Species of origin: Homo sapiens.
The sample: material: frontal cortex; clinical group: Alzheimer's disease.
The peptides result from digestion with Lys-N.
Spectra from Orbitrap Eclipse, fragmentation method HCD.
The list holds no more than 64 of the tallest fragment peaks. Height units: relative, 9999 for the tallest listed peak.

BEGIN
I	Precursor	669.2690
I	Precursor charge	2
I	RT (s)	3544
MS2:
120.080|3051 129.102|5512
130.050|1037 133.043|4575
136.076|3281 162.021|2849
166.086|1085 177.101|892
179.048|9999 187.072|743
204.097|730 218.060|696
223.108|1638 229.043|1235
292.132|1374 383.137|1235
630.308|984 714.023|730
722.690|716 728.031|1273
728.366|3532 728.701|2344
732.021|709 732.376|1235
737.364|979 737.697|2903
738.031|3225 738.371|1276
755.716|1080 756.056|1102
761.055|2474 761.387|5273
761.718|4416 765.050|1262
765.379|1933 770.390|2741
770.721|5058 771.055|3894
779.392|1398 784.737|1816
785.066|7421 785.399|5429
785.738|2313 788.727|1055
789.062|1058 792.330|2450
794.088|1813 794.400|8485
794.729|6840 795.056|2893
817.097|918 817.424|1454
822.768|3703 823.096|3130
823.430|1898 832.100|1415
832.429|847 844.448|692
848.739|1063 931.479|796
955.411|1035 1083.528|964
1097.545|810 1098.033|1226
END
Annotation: y1 +F = 166.086, y2 +G = 223.108, y3 +C[Carbamidomethyl] = 383.137, b7 = 792.330, b8 +Y = 955.411, imm F = 120.080, imm C(cam) = 133.043, imm Y = 136.076
Peptide call: KC[Carbamidomethyl]DPAGYYC[Carbamidomethyl]GF (prob. 90%)
PTMs: carbamidomethylation on C2 and carbamidomethylation on C9 | Elemental formula: C59H80N14O18S2 | Explained intensity: 12% | Cleavages seen: 4 of 10 | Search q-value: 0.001 | Measured neutral mass: 1336.523 Da